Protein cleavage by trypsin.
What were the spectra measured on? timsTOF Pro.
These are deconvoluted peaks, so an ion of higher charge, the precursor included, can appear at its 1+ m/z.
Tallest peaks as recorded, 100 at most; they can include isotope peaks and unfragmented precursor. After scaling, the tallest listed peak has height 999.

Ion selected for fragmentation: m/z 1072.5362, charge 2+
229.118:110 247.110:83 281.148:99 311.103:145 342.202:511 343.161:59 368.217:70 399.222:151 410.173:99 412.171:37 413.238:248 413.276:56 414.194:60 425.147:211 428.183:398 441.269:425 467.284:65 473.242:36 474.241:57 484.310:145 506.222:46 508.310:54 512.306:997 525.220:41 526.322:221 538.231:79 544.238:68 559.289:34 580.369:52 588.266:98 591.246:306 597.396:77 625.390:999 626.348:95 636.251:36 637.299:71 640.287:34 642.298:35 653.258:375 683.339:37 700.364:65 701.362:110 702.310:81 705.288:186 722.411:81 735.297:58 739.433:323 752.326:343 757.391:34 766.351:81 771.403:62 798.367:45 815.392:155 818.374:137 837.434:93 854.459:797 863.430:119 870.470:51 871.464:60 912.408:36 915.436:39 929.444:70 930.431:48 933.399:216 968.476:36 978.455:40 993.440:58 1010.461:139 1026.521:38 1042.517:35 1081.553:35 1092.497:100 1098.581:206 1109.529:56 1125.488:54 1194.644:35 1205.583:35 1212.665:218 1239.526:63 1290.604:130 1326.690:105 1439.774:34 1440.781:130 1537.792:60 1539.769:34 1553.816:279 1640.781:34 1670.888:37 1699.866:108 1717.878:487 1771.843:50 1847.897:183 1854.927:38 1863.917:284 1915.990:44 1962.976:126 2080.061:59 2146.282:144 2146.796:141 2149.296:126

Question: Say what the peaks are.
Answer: 281.148 y2; 428.183 y3; 591.246 y4; 705.288 y5; 818.374 y6; 933.399 y7; 1290.604 y10; 229.118 b2; 342.202 b3; 441.269 b4; 512.306 b5; 625.390 b6; 739.433 b7; 854.459 b8; 1098.581 b10; 1326.690 b12; 1439.774 b13; 1553.816 b14; 1863.917 b16; 1962.976 b17; 410.173 y3-H2O; 722.411 b7-NH3; 837.434 b8-NH3; 1081.553 b10-NH3; 1194.644 b11-NH3; 1699.866 b15-NH3; 413.276 a4; 484.310 a5; 597.396 a6; 247.110 int(M[Oxidation]V); 311.103 int(YM[Oxidation]); 343.161 int(IND); 413.238 int(EIVA); 414.194 int(AIND); 425.147 int(NYM[Oxidation]); 506.222 int(DLNY); 538.231 int(LNYM[Oxidation]); 700.364 int(PFIDLN)

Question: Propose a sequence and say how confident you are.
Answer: VEIVAINDPFIDLNYM[Oxidation]VY
Confidence: 0.99
Competing matches: none

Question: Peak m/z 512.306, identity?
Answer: The peak at m/z 512.306 is b5: the first 5 residues (VEIVA), charge 1+.